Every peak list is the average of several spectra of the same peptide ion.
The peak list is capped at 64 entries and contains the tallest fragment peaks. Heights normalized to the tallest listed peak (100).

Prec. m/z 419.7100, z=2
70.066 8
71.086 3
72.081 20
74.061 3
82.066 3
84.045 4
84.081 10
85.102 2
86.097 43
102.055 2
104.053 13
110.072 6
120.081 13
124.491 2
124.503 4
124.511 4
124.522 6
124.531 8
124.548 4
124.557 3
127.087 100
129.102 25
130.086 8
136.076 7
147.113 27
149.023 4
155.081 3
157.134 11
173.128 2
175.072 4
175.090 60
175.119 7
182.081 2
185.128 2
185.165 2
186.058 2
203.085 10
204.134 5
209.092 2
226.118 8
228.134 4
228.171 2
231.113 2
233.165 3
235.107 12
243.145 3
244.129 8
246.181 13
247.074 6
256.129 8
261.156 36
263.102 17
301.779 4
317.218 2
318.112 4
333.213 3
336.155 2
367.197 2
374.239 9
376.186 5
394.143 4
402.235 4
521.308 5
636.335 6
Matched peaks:
y1 +K	147.113
y2 +N	261.156
y3 +I	374.239
y4 +F	521.308
y5 +D	636.335
b2 +AM	203.085
b3 +D	318.112
y1-H2O	129.102
y1-NH3	130.086
y2-H2O	243.145
y2-NH3	244.129
a2	175.090
int DFI	376.186
int MDF	394.143
Imm-K-NH3	84.081
Imm-L/I	86.097
Imm-M	104.053
Imm-F	120.081
Call: AMDFINK (0.99)
Mods: none
Elemental formula: C37H59N9O11S
Cleavages seen: 5 of 6

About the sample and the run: The sample is from Escherichia coli. Ion dissociation was performed by HCD.